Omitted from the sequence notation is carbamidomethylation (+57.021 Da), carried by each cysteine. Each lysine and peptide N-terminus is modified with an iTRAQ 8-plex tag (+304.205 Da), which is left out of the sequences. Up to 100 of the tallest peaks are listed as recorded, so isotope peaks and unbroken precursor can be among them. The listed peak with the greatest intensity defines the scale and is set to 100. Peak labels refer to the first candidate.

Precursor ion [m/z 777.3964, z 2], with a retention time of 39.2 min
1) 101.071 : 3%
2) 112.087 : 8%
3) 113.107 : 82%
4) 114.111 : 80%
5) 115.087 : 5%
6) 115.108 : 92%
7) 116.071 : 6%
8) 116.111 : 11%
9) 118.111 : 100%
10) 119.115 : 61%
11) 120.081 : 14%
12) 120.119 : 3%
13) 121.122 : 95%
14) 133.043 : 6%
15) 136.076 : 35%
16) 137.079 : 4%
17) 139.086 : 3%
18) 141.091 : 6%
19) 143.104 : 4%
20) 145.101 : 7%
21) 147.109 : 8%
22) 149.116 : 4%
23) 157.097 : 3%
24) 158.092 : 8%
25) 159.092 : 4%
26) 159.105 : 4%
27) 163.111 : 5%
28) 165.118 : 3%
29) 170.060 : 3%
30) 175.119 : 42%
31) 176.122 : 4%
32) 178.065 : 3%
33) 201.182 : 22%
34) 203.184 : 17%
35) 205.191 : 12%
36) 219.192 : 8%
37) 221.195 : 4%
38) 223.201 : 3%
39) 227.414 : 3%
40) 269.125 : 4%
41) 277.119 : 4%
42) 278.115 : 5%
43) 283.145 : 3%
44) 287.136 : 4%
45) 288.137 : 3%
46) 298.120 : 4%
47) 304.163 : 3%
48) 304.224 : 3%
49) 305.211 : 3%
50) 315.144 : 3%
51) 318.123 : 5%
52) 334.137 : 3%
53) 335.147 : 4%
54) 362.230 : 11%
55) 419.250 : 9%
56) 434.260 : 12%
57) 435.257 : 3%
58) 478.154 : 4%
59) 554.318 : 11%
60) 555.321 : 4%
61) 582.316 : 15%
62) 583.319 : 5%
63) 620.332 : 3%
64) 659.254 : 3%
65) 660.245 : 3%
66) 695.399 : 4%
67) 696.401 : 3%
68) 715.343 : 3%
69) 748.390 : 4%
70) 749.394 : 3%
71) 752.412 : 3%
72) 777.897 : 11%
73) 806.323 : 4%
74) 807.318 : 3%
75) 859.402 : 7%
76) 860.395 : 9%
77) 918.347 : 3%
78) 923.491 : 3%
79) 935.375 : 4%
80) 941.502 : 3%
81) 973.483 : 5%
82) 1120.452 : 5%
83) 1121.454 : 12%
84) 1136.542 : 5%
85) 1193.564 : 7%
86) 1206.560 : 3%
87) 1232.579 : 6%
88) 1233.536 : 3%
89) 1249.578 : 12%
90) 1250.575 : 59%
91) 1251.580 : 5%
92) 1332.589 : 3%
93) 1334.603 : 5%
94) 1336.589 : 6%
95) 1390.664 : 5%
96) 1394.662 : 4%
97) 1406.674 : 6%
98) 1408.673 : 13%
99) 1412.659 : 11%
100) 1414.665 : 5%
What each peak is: y1+ (175.119), y2+ (304.163), y5+ (715.343), y7+ (859.402), b1+ (362.230), b2+ (419.250), b3+ (582.316), b4+ (695.399), b5+ (752.412), y1-NH3+ (158.092), y2-NH3+ (287.136), a3+ (554.318), imm. R-NH3 (112.087), imm. Y (136.076), tag ion (305.211), tag reporter (113.107), tag reporter (114.111), tag reporter (115.108), tag reporter (116.111), tag reporter (118.111), tag reporter (119.115), tag reporter (120.119), tag reporter (121.122), imm. Y 13C (137.079), y1+ 13C (176.122), a3+ 13C (555.321), b3+ 13C (583.319), b4+ 13C (696.401)
Interpretation: GGYIGSTYFER
Confidence in the match: secure
Other candidates: none
Modified residues: only the fixed ones | Formula: C64[13C]7H104N17[15N]O21 | Monoisotopic mass: 1552.7829 Da | Precursor error: -3.0 ppm | Bond coverage: 8 of 10 | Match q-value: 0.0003 | Neutral mass: 1552.778 Da | Order taken from the database: T7-F9

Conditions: Origin (species): Capra hircus. The sample was digested using trypsin. Mass spectrometer used: Q Exactive HF.